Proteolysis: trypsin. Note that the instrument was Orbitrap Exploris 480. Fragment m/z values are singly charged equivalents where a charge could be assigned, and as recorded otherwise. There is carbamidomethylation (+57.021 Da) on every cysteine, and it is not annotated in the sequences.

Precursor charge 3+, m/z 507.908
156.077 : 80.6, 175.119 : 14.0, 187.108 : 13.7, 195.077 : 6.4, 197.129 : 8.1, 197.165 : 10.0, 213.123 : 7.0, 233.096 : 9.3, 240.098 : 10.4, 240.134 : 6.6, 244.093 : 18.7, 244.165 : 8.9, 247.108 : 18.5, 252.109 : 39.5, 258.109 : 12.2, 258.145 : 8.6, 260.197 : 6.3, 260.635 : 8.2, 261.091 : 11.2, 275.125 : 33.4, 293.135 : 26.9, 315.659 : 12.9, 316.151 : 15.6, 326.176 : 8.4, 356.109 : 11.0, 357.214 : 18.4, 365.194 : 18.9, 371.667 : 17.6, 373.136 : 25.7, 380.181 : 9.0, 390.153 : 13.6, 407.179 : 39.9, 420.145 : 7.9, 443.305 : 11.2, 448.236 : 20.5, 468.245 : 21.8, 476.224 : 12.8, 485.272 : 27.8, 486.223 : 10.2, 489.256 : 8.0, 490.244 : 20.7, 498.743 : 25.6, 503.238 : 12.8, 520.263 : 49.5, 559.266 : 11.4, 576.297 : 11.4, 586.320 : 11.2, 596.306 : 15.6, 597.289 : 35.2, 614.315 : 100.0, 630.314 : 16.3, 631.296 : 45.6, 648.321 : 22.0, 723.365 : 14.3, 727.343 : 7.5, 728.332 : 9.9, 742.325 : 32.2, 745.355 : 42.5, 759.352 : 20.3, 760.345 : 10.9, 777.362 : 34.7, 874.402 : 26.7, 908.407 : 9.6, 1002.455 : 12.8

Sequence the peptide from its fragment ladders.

Precursor (3+) at m/z 507.908: neutral mass 1520.702 Da.

y series, read from the C-terminus, beginning at water plus a proton (19.018):
y1 156.077: +137.059 = H
y2 293.135: +137.058 = H
y3 407.179: +114.044 = N
y4 520.263: +113.084 = L/I
y5 648.321: +128.058 = Q
y6 777.362: +129.041 = E
y7 908.407: +131.045 = M
MH+ exceeds the last y ion by 613.30, corresponding to a gap, not read here

The b series goes from the N-terminus, and its starting value is a proton (1.007):
b? 357.214: +356.207 = a gap, not read here
b? 485.272: +128.058 = Q
b? 614.315: +129.043 = E
b? 745.355: +131.040 = M
b? 874.402: +129.047 = E
b? 1002.455: +128.053 = Q

Putting the steps together: <356.207>QEMEQLNHH. This is not a full sequence. Mass does not tell L from I, so L stands for either.

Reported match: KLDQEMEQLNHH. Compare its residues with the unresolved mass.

The gap of 356.207 is KLD, calculated 356.206.
Peptide mass: 1520.704 Da (calculated).

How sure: 99%
Peak assignments:
156.077,y1
233.096,int EM-CO
240.098,int QE-H2O
244.093,int DQ
252.109,int NH
258.109,int QE
260.635,y4(2+)
261.091,int EM
275.125,y2-H2O
293.135,y2
316.151,y5-NH3(2+)
357.214,b3
365.194,int LNH
373.136,int DQE
380.181,y6-H2O(2+)
390.153,y3-NH3
407.179,y3
468.245,b4-NH3
485.272,b4
486.223,int LDQE
503.238,y4-NH3
520.263,y4
586.320,a5
596.306,b5-H2O
597.289,b5-NH3
614.315,b5
631.296,y5-NH3
648.321,y5
727.343,b6-H2O
728.332,b6-NH3
745.355,b6
759.352,y6-H2O
777.362,y6
874.402,b7
908.407,y7
1002.455,b8